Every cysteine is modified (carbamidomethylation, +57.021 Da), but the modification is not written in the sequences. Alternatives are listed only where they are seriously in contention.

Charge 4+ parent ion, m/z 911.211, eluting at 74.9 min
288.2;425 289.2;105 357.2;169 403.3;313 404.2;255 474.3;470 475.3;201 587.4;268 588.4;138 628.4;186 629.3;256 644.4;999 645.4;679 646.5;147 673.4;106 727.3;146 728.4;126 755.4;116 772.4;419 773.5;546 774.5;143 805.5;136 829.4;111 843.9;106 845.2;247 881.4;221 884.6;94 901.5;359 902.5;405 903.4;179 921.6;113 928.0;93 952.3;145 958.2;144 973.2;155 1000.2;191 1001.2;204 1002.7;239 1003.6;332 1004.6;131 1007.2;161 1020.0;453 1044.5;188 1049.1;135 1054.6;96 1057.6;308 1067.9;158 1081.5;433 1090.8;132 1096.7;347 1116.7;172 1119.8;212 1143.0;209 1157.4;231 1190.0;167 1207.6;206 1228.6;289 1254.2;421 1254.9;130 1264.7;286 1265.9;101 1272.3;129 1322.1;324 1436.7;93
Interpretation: NGAISAIVPM[Oxidation]VSHVDHTEHDGMVIITEQGIADLR
Probability: 0.70
Alternative assignments: NGAISAIVPMVSHVDHTEHDGM[Oxidation]VIITEQGIADLR (0.15)
Too few site-determining ions to place the modification firmly.
Protein: Acetyl-CoA hydrolase (H641_04361, U1FCZ6)
Interpreted peaks for the first candidate:
y6	644.4
y4	474.3
y2	288.2
y7	772.4
y8	901.5
y3	403.3
y11	1228.6
y5	587.4
y9	1002.7
b23(2+)	1207.6
y4 isotope	475.3
y20-H2O(2+)	1116.7
y5 isotope	588.4
b9-H2O or b23(3+)	805.5
y7-NH3	755.4
y22(3+)	829.4
y16(2+)	884.6

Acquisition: The sample was prepared from Cutibacterium granulosum DSM 20700. The proteins were cleaved with trypsin. The instrument in this experiment was Orbitrap Fusion Lumos; ions were fragmented by CID. Fragment tolerance: 0.5 m/z.